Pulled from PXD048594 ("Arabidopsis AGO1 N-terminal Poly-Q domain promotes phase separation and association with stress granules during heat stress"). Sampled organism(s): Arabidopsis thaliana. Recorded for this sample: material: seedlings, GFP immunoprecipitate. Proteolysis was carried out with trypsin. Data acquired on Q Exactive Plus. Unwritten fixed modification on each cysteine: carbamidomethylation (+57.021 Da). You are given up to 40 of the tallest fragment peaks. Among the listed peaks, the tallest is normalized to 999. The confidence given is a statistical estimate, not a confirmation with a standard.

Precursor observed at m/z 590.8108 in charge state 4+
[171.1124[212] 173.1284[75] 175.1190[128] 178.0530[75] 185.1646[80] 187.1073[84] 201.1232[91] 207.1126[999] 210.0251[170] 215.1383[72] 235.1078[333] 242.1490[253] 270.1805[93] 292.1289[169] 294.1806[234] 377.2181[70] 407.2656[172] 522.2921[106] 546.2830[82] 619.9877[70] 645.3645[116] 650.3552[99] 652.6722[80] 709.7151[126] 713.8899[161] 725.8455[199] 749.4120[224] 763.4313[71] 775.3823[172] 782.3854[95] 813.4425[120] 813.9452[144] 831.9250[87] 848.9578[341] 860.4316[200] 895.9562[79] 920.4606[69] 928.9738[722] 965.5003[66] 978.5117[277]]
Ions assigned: 294.1806 [y2] | 407.2656 [y3] | 522.2921 [y4] | 650.3552 [y5] | 763.4313 [y6] | 645.3645 [y10++] | 713.8899 [y11++] | 749.4120 [y12++] | 813.4425 [y13++] | 848.9578 [y14++] | 928.9738 [y15++] | 978.5117 [y16++] | 652.6722 [y16+++] | 235.1078 [b2] | 292.1289 [b3] | 920.4606 [y15-NH3++] | 207.1126 [a2] | 171.1124 [int. GL] | 242.1490 [int. IQ] | 270.1805 [int. GLV] | 813.9452 [y13++ isotope]
Possible sequences:
#1 YAGLVCAQAHRQELIQDLFK (0.99)
Modified residues: only the fixed ones; Explained intensity: 71%; Backbone bonds with an ion: 14 of 19; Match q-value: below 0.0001; Observed mass: 2359.214 Da; Residues the ladder does not order: Y1-A2, R11-L14, F19-K20